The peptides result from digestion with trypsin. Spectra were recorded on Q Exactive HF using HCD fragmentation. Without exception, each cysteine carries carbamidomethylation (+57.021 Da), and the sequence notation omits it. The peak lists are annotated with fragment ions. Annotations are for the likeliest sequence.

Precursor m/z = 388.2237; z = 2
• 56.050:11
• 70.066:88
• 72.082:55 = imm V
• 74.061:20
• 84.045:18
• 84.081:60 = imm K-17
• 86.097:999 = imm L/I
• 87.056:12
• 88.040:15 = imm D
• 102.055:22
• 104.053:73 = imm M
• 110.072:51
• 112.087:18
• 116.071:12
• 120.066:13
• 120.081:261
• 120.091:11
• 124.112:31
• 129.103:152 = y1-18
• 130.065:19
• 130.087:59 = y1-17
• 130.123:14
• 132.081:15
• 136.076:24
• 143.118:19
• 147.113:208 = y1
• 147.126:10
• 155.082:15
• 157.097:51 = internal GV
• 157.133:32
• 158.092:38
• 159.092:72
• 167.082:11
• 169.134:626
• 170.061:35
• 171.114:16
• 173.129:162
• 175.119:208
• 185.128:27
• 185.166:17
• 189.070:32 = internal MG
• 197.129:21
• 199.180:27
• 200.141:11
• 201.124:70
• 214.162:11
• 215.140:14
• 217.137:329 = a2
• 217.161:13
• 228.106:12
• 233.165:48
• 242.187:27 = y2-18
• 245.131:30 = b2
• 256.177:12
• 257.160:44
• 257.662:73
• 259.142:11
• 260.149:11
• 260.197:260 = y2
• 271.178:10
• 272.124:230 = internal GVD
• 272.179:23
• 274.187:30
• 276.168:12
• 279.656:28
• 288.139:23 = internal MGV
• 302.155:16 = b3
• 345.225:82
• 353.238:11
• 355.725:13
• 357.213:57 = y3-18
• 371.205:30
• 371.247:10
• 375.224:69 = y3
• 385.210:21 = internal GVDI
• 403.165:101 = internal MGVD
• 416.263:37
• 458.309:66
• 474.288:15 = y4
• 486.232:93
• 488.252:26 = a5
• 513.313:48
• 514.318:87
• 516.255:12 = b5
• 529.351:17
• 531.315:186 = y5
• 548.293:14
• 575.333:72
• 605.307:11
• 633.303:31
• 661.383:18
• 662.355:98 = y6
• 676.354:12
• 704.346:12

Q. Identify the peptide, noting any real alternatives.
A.
1. LMGVDIK 0.99

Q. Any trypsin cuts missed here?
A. Count: 0.

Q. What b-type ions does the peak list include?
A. b2, b3 and b5.

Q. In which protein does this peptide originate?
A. Glutamate carboxypeptidase 2 homolog (gcp-2.1, P91406, Caenorhabditis elegans), residues 198 to 204.

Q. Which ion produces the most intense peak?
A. m/z 86.097, ion imm L/I, the immonium ion of leucine or isoleucine.